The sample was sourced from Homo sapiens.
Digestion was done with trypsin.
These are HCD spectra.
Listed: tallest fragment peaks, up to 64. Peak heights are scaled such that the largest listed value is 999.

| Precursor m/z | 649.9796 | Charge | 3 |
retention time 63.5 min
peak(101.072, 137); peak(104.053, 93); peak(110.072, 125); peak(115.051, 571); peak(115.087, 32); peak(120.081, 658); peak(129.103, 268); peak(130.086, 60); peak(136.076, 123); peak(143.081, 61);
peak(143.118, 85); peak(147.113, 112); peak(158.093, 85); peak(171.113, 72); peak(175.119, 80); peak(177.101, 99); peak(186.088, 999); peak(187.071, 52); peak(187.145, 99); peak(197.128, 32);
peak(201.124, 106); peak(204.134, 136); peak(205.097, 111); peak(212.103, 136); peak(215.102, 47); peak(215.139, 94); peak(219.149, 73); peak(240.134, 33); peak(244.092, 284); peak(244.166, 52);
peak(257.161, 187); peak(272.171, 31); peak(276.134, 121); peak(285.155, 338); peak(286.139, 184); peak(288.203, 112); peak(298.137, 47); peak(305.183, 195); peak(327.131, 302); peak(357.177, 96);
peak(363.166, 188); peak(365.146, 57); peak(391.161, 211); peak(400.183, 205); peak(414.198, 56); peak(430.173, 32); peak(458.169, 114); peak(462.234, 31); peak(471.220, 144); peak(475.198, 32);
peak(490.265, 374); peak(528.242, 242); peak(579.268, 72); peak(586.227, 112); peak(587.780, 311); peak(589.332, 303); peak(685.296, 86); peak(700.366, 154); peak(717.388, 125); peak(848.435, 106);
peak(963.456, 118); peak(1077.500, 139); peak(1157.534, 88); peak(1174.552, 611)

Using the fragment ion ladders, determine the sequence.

The neutral mass is 1946.917 Da for the 3+ precursor at m/z 649.9796.

y ions in order from the C-terminus, measured from water plus a proton (19.018):
y1 147.113: +128.095 = K
y2 204.134: +57.021 = G
y3 305.183: +101.049 = T
y5 490.265: +185.082 = a mass that would fit A + N, or G + Q
y6 589.332: +99.067 = V
y7 717.388: +128.056 = Q
y8 848.435: +131.047 = M
y9 963.456: +115.021 = D
y10 1077.500: +114.044 = N
y11 1174.552: +97.052 = P
Remaining mass between the last y ion and MH+: 773.37 = a stretch that the mass alone does not identify

Here is the b series, read from the N-terminus and starting from a proton (1.007):
b ion 115.051: +114.044 = tentatively N, or G + G
b ion 186.088: +71.037 = A
b ion 285.155: +99.067 = V
b ion 400.183: +115.028 = D
b ion 471.220: +71.037 = A
b ion 528.242: +57.022 = G

Given the precursor mass, the b ion at 528.242 and the y ion at 1174.552 break bonds that are 246.14 apart: a mass that would fit F + V

Partial sequence: [gap 114.044]AVDAG[gap 246.14]PNDMQV[gap 185.082]TGK.

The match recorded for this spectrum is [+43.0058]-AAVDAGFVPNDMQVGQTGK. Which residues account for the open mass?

[+43.0058]-A weighs 114.043, for the gap of 114.044.
FV weighs 246.137, for the gap of 246.14.
GQ weighs 185.080, for the gap of 185.082.
Total: 1946.916 Da calculated, 1946.917 Da from the precursor.

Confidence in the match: 0.99
Fragment annotation: y1 +K at 147.113; y2 +G at 204.134; y3 +T at 305.183; y5 +GQ at 490.265; y6 +V at 589.332; y7 +Q at 717.388; y8 +M at 848.435; y9 +D at 963.456; y10 +N at 1077.500; y11 +P at 1174.552; y11++ at 587.780; b1 +[+43.0058]-A at 115.051; b2 +A at 186.088; b3 +V at 285.155; b4 +D at 400.183; b5 +A at 471.220; b6 +G at 528.242; y1-H2O at 129.103; y1-NH3 at 130.086; y7-NH3 at 700.366; y11-NH3 at 1157.534; y11-NH3++ at 579.268; a2 at 158.093; a3 at 257.161; internal AV-CO at 143.118; internal AV at 171.113; internal GF-CO at 177.101; internal DA at 187.071; internal VP at 197.128; internal GF at 205.097; internal PN at 212.103; internal VD at 215.102; internal DAG at 244.092; internal AGF at 276.134; internal AVD at 286.139; internal PND at 327.131; internal AVDA at 357.177; internal DAGF at 391.161; internal PNDM at 458.169; internal PNDMQ at 586.227; internal PNDMQV at 685.296; immonium Q at 101.072; immonium M at 104.053; immonium F at 120.081